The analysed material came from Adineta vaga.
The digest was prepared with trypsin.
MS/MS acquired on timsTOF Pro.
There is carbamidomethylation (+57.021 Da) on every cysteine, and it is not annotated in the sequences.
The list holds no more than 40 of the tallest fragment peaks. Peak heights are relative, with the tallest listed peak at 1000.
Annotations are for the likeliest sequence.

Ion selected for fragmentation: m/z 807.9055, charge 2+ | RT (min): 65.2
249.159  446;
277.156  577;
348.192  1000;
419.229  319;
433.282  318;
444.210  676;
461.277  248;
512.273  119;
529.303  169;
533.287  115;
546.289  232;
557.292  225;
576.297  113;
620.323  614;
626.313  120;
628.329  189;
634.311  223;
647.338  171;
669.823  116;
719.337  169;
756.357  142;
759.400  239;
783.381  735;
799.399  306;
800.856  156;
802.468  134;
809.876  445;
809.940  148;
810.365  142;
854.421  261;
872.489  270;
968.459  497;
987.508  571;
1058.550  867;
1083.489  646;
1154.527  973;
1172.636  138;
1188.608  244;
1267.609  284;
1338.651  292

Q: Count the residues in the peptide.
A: It has 14 residues.

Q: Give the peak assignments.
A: 533.287 is y(4); 620.323 is y(5); 783.381 is y(6); 854.421 is y(7); 968.459 is y(8); 1083.489 is y(9); 1154.527 is y(10); 1267.609 is y(11); 634.311 is y(11)^2+; 1338.651 is y(12); 669.823 is y(12)^2+; 277.156 is b(2); 348.192 is b(3); 461.277 is b(4); 647.338 is b(6); 249.159 is a(2); 433.282 is a(4); 799.399 is p-NH3^2+; 419.229 is YAIA internal

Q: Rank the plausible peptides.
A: {"LYAIADNAYSNMLR": "99%"}

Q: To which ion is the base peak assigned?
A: What appears at m/z 348.192 is b(3), namely the first 3 residues (LYA), charge 1+.

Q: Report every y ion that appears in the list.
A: y4, y5, y6, y7, y8, y9, y10, y11 and y12.